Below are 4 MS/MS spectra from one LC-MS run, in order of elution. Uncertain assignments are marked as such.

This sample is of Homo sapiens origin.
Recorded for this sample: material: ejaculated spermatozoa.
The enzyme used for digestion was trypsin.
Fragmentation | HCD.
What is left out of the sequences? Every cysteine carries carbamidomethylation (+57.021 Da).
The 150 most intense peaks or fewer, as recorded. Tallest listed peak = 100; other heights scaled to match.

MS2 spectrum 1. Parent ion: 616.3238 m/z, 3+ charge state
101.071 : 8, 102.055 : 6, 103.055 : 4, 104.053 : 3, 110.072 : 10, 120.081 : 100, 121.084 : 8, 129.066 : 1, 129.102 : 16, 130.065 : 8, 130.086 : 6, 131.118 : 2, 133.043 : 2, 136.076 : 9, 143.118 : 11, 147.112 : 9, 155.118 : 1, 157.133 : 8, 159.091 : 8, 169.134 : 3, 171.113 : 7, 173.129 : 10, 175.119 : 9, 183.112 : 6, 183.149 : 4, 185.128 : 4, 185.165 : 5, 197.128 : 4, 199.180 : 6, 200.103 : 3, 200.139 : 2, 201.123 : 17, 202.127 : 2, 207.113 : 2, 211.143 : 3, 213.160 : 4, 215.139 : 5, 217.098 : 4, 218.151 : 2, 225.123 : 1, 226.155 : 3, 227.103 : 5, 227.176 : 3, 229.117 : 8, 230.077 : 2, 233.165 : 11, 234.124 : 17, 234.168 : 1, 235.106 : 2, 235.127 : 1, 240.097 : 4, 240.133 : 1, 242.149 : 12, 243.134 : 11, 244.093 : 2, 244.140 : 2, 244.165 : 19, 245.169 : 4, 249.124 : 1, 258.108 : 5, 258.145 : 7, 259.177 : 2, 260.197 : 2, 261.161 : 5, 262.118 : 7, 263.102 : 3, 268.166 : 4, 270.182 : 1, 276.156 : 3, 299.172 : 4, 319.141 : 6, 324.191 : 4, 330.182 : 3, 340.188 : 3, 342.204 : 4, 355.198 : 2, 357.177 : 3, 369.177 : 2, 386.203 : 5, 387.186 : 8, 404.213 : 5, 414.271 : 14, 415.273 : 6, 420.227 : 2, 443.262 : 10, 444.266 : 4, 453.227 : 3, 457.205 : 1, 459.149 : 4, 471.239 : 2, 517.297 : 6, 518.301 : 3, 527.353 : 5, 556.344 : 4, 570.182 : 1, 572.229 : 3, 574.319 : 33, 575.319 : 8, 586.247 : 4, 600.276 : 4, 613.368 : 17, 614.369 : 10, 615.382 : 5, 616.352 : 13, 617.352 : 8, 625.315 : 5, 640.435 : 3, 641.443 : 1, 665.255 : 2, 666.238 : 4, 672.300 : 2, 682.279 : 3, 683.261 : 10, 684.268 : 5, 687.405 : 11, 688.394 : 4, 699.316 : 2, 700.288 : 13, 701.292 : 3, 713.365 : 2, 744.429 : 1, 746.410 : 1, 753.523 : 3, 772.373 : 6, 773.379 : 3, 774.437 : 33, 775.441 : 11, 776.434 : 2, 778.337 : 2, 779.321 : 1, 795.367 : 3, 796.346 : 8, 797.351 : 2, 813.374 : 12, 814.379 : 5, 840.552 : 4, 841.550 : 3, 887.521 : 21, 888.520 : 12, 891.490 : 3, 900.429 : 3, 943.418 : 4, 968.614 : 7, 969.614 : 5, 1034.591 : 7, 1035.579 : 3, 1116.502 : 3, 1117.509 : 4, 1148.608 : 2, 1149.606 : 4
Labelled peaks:
* 147.112 = y1
* 276.156 = y2
* 404.213 = y3
* 517.297 = y4
* 574.319 = y5
* 687.405 = y6
* 774.437 = y7
* 887.521 = y8
* 1034.591 = y9
* 242.149 = b2
* 357.177 = b3
* 586.247 = b5
* 700.288 = b6
* 813.374 = b7
* 129.102 = y1-H2O
* 130.086 = y1-NH3
* 258.145 = y2-H2O
* 386.203 = y3-H2O
* 387.186 = y3-NH3
* 225.123 = b2-NH3
* 682.279 = b6-H2O
* 683.261 = b6-NH3
* 795.367 = b7-H2O
* 796.346 = b7-NH3
* 943.418 = b8-NH3
* 672.300 = a6
* 143.118 = int. LG-CO
* 171.113 = int. LG
* 173.129 = int. LS-CO
* 183.112 = int. LS-H2O
* 201.123 = int. LS
* 230.077 = int. N(deam)N
* 233.165 = int. LF-CO
* 240.097 = int. QE-H2O
* 244.093 = int. QD
* 258.108 = int. QE
* 261.161 = int. LF
* 299.172 = int. GLQ
* 457.205 = int. N(deam)NNL
* 459.149 = int. DN(deam)NN
* 101.071 = imm Q
* 102.055 = imm E
* 120.081 = imm F
* 121.084 = imm F M+1
* 202.127 = int. LS M+1
* 234.168 = int. LF-CO M+1
* 518.301 = y4 M+1
* 575.319 = y5 M+1
* 684.268 = b6-NH3 M+1
* 701.292 = b6 M+1
* 775.441 = y7 M+1
* 797.351 = b7-NH3 M+1
* 814.379 = b7 M+1
* 888.520 = y8 M+1
Best hit: IQDN(deam)NNLFLSLGLQEK (tentative); else IQDNN(deam)NLFLSLGLQEK (doubtful); else IQ(deam)DNNNLFLSLGLQEK (doubtful)
Positional isomers that this scan does not fully resolve.

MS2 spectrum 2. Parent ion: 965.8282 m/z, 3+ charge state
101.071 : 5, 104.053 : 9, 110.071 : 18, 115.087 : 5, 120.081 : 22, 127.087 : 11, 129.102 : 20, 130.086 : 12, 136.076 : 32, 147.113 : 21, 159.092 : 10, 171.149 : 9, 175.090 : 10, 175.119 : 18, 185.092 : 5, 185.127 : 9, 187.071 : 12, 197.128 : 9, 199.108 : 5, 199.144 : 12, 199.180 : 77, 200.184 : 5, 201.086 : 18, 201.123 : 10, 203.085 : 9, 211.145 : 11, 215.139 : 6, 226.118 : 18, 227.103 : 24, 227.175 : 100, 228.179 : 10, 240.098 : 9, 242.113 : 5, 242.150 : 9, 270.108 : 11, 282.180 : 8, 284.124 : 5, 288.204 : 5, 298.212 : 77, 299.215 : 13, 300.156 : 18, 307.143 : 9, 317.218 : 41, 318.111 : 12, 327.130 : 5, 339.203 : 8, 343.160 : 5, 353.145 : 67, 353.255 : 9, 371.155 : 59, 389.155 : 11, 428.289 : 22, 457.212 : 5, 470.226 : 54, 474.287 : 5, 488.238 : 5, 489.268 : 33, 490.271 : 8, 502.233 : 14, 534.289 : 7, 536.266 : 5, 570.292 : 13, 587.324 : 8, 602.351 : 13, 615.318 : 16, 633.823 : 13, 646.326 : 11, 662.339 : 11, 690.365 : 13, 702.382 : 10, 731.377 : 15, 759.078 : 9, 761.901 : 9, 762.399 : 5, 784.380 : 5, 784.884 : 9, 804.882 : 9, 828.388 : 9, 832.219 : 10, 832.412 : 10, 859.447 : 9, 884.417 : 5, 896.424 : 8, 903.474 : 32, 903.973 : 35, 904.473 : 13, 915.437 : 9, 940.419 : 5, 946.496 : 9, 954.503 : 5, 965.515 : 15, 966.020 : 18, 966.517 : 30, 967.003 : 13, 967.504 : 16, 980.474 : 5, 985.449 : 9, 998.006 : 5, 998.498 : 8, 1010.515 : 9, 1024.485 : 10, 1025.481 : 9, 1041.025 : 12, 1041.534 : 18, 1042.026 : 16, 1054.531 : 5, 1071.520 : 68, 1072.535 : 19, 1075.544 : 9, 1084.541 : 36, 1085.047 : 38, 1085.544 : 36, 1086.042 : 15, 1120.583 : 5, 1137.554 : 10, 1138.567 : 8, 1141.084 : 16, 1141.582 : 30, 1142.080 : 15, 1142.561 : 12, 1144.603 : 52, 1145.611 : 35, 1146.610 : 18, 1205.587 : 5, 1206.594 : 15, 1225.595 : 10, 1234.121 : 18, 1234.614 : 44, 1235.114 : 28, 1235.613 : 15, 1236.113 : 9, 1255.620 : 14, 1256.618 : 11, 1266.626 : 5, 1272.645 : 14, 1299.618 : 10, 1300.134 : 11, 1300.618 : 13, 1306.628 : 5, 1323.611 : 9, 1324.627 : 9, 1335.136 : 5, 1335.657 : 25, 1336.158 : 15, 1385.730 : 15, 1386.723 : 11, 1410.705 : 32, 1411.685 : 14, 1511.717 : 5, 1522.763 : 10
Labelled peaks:
* 147.113 = y1
* 317.218 = y3
* 489.268 = y5
* 602.351 = y6
* 946.496 = y9
* 1144.603 = y11
* 1272.645 = y12
* 1385.730 = y13
* 761.901 = y14++
* 903.474 = y16++
* 1041.025 = y19++
* 1084.541 = y20++
* 1141.084 = y21++
* 1205.587 = y22++
* 1234.121 = y23++
* 1299.618 = y24++
* 1335.136 = y25++
* 227.175 = b2
* 298.212 = b3
* 615.318 = b6
* 129.102 = y1-H2O
* 130.086 = y1-NH3
* 1255.620 = y12-NH3
* 1075.544 = y20-H2O++
* 1225.595 = y23-NH3++
* 199.180 = a2
* 587.324 = a6
* 300.156 = int. GEL
* 318.111 = int. MGE
* 339.203 = int. LQP
* 343.160 = int. IGDG
* 662.339 = int. PWHLQ
* 101.071 = imm Q
* 104.053 = imm M
* 110.071 = imm H
* 159.092 = imm W
* 200.184 = a2 M+1
* 228.179 = b2 M+1
* 299.215 = b3 M+1
* 490.271 = y5 M+1
* 762.399 = y14++ M+1
* 903.973 = y16++ M+1
* 904.473 = y16++ M+2
* 1041.534 = y19++ M+1
* 1085.047 = y20++ M+1
* 1085.544 = y20++ M+2
* 1086.042 = y20++ M+3
* 1141.582 = y21++ M+1
* 1142.080 = y21++ M+2
* 1145.611 = y11 M+1
* 1146.610 = y11 M+2
* 1234.614 = y23++ M+1
* 1235.114 = y23++ M+2
* 1235.613 = y23++ M+3
* 1256.618 = y12-NH3 M+1
* 1386.723 = y13 M+1
Best hit: LLAMGELSSSTPWHLQPTCAIIGDGLK (confident)

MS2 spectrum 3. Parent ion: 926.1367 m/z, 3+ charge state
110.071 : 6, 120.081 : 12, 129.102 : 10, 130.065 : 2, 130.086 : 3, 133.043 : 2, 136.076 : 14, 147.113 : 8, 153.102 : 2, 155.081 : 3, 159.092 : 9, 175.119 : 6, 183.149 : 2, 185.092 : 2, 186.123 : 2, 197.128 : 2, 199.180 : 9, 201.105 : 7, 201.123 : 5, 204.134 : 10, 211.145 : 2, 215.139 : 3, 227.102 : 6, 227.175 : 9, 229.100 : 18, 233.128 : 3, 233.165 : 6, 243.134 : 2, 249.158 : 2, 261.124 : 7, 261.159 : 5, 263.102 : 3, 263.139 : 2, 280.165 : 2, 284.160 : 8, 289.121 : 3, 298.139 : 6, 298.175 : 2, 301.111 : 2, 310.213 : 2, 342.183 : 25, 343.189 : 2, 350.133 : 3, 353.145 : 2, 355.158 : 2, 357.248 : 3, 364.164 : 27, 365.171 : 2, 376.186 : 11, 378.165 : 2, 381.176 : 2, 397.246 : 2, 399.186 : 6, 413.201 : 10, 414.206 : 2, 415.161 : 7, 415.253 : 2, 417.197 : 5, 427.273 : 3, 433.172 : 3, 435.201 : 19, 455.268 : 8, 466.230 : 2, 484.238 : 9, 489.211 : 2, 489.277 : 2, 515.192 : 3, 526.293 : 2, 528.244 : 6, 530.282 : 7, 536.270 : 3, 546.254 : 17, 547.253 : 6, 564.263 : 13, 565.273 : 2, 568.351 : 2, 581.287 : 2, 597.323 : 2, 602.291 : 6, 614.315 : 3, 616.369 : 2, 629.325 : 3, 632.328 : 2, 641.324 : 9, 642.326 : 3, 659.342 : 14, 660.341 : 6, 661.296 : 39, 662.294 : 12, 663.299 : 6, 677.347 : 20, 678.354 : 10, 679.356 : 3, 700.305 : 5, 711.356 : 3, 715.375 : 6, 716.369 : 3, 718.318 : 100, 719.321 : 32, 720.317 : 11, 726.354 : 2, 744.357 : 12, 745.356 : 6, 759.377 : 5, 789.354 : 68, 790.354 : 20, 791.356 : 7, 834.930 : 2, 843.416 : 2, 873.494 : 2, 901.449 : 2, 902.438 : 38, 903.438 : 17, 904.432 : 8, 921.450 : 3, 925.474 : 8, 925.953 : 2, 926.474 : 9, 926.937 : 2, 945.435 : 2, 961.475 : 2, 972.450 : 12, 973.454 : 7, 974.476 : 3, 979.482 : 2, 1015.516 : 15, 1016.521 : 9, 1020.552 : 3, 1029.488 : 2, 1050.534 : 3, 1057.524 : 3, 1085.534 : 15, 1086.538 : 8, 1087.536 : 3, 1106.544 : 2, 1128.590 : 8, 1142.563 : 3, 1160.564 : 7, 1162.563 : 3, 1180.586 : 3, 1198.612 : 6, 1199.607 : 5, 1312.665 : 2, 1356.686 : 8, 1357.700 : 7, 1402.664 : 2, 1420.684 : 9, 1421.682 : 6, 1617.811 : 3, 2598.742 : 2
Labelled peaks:
* 147.113 = y1
* 204.134 = y2
* 364.164 = y3
* 435.201 = y4
* 661.296 = y6
* 718.318 = y7
* 789.354 = y8
* 902.438 = y9
* 1015.516 = y10
* 1356.686 = y13
* 1050.534 = y20++
* 261.159 = b2
* 376.186 = b3
* 564.263 = b5
* 677.347 = b6
* 1420.684 = b13
* 129.102 = y1-H2O
* 130.086 = y1-NH3
* 186.123 = y2-H2O
* 700.305 = y7-H2O
* 546.254 = b5-H2O
* 659.342 = b6-H2O
* 843.416 = b8-H2O
* 1142.563 = b11-H2O
* 233.165 = a2
* 536.270 = a5
* 155.081 = int. GP
* 183.149 = int. LP-CO
* 185.092 = int. PS
* 197.128 = int. TL-H2O
* 199.180 = int. LI-CO
* 201.105 = int. PM-CO
* 201.123 = int. SL
* 211.145 = int. LP
* 215.139 = int. TL
* 227.102 = int. PE
* 227.175 = int. LI
* 229.100 = int. PM
* 233.128 = int. PY-CO
* 261.124 = int. PY
* 263.102 = int. FD
* 280.165 = int. LPS-H2O
* 298.139 = int. PEA
* 298.175 = int. LPS
* 342.183 = int. PML
* 350.133 = int. FDS
* 355.158 = int. AGPE
* 413.201 = int. PSLD
* 417.197 = int. DSTL
* 455.268 = int. PMLI
* 484.238 = int. PSLDA
* 515.192 = int. PEACG
* 568.351 = int. PMLIL
* 581.287 = int. PSLDAP
* 120.081 = imm F
* 133.043 = imm C(cam)
* 136.076 = imm Y
* 343.189 = int. PML M+1
* 414.206 = int. PSLD M+1
* 547.253 = b5-H2O M+1
* 660.341 = b6-H2O M+1
* 662.294 = y6 M+1
* 663.299 = y6 M+2
* 678.354 = b6 M+1
* 679.356 = b6 M+2
* 719.321 = y7 M+1
* 790.354 = y8 M+1
* 791.356 = y8 M+2
* 903.438 = y9 M+1
* 1016.521 = y10 M+1
* 1357.700 = y13 M+1
* 1421.682 = b13 M+1
Best hit: IFDSTLPSLDAPYPMLILAGPEACGK (confident)

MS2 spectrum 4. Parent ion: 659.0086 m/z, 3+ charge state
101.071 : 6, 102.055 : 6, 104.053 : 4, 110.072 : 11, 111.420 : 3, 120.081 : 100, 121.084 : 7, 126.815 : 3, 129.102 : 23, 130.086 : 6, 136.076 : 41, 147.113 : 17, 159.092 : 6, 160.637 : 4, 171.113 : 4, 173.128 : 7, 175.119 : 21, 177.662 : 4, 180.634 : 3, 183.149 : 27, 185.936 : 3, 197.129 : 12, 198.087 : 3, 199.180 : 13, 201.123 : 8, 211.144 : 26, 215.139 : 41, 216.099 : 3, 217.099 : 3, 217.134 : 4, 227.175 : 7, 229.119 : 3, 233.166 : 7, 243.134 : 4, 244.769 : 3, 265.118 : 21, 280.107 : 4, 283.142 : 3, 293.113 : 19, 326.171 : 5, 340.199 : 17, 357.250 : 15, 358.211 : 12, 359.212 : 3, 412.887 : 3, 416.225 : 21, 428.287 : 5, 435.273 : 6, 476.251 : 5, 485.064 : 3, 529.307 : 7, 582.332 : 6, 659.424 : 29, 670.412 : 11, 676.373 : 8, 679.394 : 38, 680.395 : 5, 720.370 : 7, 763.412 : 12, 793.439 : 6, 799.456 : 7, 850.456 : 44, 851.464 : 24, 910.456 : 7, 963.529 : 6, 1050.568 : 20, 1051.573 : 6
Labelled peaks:
* 175.119 = y1
* 435.273 = y3
* 582.332 = y4
* 679.394 = y5
* 340.199 = y5++
* 793.439 = y6
* 850.456 = y7
* 963.529 = y8
* 1050.568 = y9
* 293.113 = b2
* 265.118 = a2
* 171.113 = int. IG
* 173.128 = int. SI-CO
* 183.149 = int. PI-CO
* 198.087 = int. QS-H2O
* 201.123 = int. SI
* 211.144 = int. PI
* 216.099 = int. QS
* 358.211 = int. PIF
* 476.251 = int. FQSI
* 720.370 = int. PIFFQS
* 101.071 = imm Q
* 102.055 = imm E
* 120.081 = imm F
* 136.076 = imm Y
* 121.084 = imm F M+1
* 359.212 = int. PIF M+1
* 680.395 = y5 M+1
* 851.464 = y7 M+1
* 1051.573 = y9 M+1
Best hit: YEPIFFQSIGNPFIFR (confident)